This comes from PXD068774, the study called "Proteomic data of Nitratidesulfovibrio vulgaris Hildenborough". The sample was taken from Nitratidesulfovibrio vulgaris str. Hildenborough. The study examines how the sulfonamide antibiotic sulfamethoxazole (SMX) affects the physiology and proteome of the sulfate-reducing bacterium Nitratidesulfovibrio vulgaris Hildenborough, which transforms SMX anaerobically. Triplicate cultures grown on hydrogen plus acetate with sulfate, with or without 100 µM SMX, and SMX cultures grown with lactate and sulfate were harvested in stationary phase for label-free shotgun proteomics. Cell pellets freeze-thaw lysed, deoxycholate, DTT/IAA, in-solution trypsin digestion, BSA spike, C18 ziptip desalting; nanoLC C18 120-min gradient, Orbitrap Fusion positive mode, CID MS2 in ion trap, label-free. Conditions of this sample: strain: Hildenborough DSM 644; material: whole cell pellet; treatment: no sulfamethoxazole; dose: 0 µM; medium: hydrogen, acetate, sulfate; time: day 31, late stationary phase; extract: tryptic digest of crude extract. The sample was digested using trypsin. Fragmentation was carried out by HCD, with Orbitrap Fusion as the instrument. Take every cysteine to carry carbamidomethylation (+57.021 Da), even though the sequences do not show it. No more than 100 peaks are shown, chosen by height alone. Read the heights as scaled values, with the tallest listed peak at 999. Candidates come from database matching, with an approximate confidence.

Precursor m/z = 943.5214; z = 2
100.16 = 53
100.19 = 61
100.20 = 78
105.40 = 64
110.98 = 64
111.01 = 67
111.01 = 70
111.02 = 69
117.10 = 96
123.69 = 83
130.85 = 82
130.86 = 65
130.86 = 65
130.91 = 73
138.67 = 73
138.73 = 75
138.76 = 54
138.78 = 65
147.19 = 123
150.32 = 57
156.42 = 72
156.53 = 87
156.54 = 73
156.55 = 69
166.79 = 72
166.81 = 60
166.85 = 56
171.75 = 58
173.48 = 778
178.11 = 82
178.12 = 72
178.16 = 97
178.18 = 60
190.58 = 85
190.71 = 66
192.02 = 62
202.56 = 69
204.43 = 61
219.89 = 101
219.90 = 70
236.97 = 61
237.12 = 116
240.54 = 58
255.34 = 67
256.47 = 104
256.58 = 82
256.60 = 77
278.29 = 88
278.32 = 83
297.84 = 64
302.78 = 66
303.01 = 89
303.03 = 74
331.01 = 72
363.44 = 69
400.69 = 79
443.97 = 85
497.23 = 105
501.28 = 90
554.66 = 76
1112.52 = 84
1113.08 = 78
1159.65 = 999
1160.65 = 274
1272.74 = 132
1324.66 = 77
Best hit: AGATVDVLPVYVTVPSAAR
Confidence in the match: 60%
Competing matches: nothing close
Neutral mass: 1885.028 Da
Explained peaks: 501.28 = y5, 1159.65 = y11, 1272.74 = y12, 497.23 = b6-H2O, 1160.65 = y11 M+1